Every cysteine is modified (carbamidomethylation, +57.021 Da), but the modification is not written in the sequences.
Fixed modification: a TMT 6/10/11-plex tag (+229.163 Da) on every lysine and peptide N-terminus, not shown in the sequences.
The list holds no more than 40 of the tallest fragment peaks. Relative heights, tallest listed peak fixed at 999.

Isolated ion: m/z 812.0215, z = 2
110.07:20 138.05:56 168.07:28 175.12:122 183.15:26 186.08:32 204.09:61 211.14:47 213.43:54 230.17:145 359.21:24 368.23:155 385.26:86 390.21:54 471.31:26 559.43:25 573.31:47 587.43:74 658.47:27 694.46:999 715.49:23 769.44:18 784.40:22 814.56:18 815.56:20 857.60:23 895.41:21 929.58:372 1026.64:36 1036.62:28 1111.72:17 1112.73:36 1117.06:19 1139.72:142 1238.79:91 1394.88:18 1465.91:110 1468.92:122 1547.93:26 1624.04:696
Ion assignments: 175.12 y1, 385.26 y3, 694.46 y6, 1036.62 y10, 587.43 b1, 658.47 b2, 715.49 b3, 814.56 b4, 929.58 b5, 1026.64 b6, 1139.72 b7, 1238.79 b8, 368.23 y3-NH3, 559.43 a1, 1111.72 a7, 183.15 internal PL-CO, 211.14 internal PL, 230.17 tag ion
First choice: KAGVDPLVPLR 0.99
Calculated mass: 1622.0285 Da; Mass error: -0.0 ppm; Backbone bonds with an ion: 9 of 10; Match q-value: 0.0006; Source protein: N-acetyl-D-glucosamine kinase (NAGK, Q9UJ70); Location: 59-69; Precursor neutral mass: 1622.028 Da; Order taken from the database: P9-L10

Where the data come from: Material from Homo sapiens was analysed. Conditions of this sample: material: esophageal biopsy; multiplexed: Barrett's esophagus, paired adjacent normal and non-Barrett's control biopsies. The proteins underwent trypsin digestion. MS/MS acquired on Q Exactive HF-X. Note that fragments of known charge are reported as if singly charged.